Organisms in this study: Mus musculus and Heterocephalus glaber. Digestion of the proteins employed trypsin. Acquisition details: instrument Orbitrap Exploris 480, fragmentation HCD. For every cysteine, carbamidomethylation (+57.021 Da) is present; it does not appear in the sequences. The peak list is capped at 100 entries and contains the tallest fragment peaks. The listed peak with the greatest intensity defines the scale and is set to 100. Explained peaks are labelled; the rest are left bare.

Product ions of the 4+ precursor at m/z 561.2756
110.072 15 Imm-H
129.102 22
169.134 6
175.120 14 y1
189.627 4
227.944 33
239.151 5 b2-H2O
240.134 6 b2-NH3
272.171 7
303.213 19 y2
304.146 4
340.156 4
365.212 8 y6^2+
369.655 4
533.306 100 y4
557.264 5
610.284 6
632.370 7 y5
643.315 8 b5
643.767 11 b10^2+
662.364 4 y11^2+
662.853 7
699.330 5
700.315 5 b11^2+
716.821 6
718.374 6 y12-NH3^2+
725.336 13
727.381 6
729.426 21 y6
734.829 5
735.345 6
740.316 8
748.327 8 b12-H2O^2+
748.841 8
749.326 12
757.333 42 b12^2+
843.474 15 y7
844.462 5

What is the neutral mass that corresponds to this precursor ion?
M = (m/z − 1.00728) × 4 = 2241.073 Da.

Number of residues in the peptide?
18 amino acid residues.

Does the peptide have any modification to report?
Yes. Present: oxidation on M6.

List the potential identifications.
KQEEQM[Oxidation]ETEHINPVTEKR
ID confidence: 99%
Could also be: n/a

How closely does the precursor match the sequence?
Computed m/z 561.2747, giving +1.7 ppm error.